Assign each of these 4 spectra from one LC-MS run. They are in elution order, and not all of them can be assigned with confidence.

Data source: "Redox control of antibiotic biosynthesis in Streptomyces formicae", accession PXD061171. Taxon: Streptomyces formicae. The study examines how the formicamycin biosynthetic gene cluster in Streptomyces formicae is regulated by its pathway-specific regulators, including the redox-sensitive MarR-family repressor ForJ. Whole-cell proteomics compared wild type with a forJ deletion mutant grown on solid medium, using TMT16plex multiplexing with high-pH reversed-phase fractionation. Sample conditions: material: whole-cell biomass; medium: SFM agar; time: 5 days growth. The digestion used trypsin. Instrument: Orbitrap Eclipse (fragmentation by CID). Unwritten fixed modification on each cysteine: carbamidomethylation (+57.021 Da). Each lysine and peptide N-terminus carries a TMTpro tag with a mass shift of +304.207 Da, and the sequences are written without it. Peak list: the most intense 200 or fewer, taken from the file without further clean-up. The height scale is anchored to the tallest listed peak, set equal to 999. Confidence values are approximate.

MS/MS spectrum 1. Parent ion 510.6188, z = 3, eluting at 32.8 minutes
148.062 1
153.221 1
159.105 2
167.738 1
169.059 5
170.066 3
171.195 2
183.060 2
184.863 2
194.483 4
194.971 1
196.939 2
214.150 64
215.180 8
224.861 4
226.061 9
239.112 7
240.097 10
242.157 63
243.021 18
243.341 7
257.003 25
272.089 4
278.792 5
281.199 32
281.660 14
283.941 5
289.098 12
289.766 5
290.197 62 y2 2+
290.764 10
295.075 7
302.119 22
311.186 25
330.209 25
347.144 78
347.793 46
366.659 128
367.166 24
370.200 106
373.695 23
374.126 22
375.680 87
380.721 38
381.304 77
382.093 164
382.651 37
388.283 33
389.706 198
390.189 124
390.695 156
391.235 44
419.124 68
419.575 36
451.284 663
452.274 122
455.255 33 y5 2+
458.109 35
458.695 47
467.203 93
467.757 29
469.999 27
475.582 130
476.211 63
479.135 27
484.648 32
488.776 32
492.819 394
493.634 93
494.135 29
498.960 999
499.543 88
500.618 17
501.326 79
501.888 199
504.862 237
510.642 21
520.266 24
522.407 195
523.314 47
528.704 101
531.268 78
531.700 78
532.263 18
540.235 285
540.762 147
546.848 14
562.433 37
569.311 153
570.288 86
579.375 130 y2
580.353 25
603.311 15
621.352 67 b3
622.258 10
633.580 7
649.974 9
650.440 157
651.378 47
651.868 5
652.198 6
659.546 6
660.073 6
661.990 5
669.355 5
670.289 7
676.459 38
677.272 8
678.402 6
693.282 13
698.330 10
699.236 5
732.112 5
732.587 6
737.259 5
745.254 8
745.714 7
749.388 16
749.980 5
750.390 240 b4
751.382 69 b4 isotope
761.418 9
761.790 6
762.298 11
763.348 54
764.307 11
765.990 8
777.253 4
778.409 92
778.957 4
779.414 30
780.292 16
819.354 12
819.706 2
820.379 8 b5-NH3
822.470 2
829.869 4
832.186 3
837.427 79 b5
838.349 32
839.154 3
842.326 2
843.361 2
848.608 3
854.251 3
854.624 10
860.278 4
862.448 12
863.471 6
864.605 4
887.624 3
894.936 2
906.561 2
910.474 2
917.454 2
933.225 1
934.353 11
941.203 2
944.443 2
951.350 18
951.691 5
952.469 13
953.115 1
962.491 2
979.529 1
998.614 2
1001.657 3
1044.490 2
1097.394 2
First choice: SQTESNQK
Confidence: 90%
Modifications: only the fixed ones; Theoretical neutral mass: 1528.8342 Da; Mass error: +0.2 ppm; Share of listed intensity explained: 8%; Protein: Glutathione hydrolase proenzyme (KY5_6696, A0A291QJS0); Species: Streptomyces formicae

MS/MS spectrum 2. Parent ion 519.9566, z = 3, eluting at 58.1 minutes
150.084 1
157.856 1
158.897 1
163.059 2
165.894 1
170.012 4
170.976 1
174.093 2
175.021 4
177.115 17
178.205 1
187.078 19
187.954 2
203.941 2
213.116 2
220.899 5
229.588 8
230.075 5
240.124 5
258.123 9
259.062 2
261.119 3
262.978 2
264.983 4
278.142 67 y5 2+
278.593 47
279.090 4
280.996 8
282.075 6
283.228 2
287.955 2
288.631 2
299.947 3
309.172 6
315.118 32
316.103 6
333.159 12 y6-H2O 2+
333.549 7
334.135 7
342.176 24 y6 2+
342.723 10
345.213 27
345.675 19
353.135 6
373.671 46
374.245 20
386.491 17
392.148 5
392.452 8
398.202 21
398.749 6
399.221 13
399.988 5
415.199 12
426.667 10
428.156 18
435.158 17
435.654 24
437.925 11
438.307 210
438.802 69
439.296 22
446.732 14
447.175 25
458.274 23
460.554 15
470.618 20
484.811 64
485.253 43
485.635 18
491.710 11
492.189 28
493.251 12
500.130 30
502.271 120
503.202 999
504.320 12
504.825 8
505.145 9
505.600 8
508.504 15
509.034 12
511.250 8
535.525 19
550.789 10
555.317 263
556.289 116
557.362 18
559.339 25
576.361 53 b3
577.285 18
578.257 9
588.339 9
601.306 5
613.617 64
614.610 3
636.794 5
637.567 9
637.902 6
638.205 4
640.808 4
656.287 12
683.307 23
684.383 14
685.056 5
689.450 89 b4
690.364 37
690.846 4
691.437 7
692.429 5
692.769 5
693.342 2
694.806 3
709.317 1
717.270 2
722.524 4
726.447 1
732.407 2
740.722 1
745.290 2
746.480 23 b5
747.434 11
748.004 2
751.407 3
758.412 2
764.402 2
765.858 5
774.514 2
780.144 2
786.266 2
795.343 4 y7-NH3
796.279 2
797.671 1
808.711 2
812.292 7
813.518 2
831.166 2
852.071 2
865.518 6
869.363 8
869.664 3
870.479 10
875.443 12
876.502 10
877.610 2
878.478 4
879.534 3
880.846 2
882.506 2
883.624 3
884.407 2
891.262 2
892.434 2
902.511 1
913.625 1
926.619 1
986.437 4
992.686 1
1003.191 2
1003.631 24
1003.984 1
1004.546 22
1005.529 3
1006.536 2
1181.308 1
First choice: SALLGEQPPGER
Confidence: 90%
Modifications: only the fixed ones; Theoretical neutral mass: 1556.8483 Da; Mass error: -0.2 ppm; Share of listed intensity explained: 8%; Protein: Putative DeoR-family transcriptional regulator (KY5_5053, A0A291QED3); Species: Streptomyces formicae

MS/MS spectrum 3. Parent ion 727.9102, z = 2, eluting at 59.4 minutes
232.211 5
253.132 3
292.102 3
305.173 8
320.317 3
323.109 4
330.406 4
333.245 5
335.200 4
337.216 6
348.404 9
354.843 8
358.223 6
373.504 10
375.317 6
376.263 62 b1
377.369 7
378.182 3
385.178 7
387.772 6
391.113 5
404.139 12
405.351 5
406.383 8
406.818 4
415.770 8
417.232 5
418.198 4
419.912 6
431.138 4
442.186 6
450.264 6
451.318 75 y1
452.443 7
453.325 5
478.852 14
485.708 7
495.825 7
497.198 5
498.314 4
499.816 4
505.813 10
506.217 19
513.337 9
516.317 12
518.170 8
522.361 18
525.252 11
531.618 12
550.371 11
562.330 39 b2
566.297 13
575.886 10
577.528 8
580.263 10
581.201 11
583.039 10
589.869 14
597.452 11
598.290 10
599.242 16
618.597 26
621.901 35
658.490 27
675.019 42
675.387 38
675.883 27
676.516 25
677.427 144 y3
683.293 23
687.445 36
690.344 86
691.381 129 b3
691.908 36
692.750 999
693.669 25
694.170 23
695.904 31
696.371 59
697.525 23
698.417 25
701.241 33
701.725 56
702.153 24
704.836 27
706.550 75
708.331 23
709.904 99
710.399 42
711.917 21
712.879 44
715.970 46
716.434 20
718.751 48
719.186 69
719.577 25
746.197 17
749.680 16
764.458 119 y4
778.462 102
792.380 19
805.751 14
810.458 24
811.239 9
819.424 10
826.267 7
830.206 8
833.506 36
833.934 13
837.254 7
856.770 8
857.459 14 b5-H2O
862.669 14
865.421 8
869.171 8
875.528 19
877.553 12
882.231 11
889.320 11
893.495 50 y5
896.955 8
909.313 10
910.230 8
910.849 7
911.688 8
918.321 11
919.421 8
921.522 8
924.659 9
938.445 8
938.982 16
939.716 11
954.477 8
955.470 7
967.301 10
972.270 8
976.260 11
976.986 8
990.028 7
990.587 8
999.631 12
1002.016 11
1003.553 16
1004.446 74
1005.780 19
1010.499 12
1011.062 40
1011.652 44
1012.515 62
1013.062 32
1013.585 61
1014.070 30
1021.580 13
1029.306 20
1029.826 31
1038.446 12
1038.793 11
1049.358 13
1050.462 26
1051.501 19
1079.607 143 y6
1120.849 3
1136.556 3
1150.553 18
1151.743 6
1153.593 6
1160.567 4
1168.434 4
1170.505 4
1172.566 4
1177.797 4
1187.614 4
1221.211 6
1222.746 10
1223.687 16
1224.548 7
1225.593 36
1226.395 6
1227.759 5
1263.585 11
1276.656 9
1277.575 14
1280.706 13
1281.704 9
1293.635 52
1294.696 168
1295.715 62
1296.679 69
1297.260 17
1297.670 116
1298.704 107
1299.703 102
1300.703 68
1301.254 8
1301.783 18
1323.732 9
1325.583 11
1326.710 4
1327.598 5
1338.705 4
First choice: AWESPEK
Confidence: 99%
Modifications: only the fixed ones; Theoretical neutral mass: 1453.8062 Da; Mass error: -0.3 ppm; Share of listed intensity explained: 14%; Protein: Uncharacterized protein (KY5_6373, A0A291QI48); Species: Streptomyces formicae

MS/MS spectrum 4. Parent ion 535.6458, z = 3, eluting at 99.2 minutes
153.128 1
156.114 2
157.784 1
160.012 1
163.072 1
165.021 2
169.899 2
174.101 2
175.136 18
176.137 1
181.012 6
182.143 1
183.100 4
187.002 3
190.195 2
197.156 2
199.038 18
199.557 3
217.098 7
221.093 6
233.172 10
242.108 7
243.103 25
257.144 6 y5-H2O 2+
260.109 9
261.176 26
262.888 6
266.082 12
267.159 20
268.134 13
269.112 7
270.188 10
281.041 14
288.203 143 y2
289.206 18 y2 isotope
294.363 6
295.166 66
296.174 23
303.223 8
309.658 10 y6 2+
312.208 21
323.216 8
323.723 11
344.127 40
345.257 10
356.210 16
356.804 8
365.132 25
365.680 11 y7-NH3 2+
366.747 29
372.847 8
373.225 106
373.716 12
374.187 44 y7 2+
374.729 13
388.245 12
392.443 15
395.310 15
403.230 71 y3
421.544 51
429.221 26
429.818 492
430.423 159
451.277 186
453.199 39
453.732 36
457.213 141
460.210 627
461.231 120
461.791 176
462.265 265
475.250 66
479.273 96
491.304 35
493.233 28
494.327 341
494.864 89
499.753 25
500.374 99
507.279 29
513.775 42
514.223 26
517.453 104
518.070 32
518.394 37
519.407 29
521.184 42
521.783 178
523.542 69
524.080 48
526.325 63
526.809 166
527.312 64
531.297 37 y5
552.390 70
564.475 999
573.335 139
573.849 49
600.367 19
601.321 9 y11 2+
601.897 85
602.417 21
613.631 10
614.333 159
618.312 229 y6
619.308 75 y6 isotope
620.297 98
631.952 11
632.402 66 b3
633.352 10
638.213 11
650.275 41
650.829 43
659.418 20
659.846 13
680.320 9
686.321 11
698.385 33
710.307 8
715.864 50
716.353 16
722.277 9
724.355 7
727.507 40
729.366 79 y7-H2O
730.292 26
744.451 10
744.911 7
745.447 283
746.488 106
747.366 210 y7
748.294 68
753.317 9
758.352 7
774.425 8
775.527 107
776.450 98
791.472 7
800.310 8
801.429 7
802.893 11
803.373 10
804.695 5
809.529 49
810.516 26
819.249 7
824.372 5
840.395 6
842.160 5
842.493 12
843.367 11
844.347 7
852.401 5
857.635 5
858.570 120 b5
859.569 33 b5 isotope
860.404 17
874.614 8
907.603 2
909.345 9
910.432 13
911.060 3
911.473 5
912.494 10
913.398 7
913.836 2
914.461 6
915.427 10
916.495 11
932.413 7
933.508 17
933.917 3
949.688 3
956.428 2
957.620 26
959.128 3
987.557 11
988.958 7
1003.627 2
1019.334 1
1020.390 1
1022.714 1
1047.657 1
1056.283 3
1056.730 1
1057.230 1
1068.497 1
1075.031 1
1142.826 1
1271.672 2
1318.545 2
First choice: VIDLLESAGDLR
Confidence: 60%
Alternative assignments: VLDLLESAGDLR, probability 30%